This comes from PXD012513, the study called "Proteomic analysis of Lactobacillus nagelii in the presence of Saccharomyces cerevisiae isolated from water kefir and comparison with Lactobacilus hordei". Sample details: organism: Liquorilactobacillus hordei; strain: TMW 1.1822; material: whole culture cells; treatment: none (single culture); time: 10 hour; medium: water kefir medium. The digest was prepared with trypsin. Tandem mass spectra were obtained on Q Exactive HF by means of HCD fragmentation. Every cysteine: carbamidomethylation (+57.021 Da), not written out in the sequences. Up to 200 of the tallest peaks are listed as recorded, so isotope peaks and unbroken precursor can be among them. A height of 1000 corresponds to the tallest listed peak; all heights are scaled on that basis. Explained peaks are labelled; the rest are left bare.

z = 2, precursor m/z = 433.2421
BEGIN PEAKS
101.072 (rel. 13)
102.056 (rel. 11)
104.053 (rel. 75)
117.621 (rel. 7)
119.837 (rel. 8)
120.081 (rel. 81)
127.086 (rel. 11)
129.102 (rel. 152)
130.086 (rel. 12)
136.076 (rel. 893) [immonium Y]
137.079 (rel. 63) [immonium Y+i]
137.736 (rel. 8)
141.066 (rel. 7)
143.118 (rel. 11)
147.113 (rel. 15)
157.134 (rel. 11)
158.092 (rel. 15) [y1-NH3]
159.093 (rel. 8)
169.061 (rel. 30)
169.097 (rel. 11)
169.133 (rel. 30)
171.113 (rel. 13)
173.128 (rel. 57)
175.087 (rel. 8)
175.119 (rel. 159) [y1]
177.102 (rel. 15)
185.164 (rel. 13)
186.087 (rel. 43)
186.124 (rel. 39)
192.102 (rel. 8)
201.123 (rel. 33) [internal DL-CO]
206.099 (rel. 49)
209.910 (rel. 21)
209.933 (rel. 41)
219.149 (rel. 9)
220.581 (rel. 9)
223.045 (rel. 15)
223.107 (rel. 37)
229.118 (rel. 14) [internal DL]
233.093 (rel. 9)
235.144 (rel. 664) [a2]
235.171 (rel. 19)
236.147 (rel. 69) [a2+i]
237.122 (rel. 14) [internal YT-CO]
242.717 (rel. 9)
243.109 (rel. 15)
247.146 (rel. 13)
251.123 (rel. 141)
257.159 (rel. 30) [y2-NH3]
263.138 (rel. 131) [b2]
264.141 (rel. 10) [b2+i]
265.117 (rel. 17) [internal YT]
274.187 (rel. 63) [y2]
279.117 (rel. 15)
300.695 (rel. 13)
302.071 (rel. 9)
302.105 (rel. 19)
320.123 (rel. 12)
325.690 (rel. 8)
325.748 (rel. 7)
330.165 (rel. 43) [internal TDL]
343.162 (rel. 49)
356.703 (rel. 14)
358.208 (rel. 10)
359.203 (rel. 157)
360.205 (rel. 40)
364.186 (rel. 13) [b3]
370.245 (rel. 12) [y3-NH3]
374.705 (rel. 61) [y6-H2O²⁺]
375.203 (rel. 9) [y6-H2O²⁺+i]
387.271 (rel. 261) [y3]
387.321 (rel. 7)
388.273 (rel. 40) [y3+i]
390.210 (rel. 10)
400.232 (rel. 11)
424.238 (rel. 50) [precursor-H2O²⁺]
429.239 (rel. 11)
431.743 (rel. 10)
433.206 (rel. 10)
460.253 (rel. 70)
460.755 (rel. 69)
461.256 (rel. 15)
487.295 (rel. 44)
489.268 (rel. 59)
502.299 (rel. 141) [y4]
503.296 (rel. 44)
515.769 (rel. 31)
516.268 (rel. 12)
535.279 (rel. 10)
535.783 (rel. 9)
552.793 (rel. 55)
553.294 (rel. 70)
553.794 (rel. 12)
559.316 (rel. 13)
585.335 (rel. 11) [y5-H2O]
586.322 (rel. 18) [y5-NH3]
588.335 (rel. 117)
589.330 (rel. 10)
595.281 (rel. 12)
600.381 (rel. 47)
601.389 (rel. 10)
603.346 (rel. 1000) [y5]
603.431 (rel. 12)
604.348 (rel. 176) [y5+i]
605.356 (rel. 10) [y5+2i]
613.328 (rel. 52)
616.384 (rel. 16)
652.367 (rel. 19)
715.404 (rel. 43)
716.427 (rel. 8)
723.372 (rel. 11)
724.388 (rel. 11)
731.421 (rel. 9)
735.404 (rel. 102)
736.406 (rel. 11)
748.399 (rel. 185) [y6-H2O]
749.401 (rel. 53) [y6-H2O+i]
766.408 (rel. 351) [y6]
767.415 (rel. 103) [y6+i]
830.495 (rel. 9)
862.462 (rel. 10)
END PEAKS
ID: VYTDLVR
Confidence: secure, 99%
Modified residues: none
Elemental formula: C39H64N10O12
Mass error: -1.0 ppm
Explained intensity: 65%
Backbone bonds with an ion: 6 of 6
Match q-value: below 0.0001
Protein match: Guanine deaminase (BSQ49_09050, A0A3Q8CA90)
Protein positions: 117-123
Organism: Liquorilactobacillus hordei
Neutral mass: 864.470 Da
Order taken from the database: none